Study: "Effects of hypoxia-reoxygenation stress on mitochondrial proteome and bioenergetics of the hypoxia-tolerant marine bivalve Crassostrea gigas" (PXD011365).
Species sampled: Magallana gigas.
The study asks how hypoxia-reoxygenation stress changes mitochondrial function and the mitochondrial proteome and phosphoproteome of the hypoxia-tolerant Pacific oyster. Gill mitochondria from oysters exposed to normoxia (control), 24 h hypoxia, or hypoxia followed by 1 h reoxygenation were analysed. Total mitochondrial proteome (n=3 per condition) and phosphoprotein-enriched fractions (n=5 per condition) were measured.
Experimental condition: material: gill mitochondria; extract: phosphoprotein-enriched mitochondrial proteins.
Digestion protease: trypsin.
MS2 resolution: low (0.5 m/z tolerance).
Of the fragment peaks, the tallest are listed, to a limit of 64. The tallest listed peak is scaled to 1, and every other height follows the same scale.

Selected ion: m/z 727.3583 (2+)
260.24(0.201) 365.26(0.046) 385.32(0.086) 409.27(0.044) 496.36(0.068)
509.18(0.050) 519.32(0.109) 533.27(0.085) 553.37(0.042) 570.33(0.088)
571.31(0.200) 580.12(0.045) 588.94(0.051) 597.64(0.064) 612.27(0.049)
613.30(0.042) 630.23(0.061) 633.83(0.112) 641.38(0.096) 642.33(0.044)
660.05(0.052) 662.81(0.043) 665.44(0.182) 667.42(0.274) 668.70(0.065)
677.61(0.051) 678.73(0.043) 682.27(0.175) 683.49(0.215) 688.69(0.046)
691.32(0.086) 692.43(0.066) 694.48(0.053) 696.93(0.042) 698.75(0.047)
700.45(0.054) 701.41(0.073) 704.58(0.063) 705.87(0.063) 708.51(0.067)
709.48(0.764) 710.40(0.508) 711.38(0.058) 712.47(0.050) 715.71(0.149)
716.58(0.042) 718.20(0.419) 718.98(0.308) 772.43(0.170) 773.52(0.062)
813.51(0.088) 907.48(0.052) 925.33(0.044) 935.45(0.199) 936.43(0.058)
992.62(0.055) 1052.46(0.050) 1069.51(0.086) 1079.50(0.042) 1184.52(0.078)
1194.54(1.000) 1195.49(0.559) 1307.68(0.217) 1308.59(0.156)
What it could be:
1. IRDQQMYGSDLK (confidence 99%)
Mods: none | Calculated monoisotopic mass: 1452.7031 Da | Bonds covered: 9 of 11 | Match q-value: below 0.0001 | Observed mass: 1452.702 Da | Order taken from the database: I1-R2
Fragment annotation:
* 260.24 = y2
* 519.32 = y5
* 682.27 = y6
* 813.51 = y7
* 1069.51 = y9
* 1184.52 = y10
* 385.32 = b3
* 641.38 = b5
* 772.43 = b6
* 935.45 = b7
* 992.62 = b8
* 1079.50 = b9
* 1194.54 = b10
* 1307.68 = b11
* 665.44 = y6-NH3
* 1052.46 = y9-NH3
* 496.36 = b4-NH3
* 907.48 = a7
* 718.20 = prec-H2O^2
* 642.33 = b5 13C
* 773.52 = b6 13C
* 936.43 = b7 13C
* 1195.49 = b10 13C
* 1308.59 = b11 13C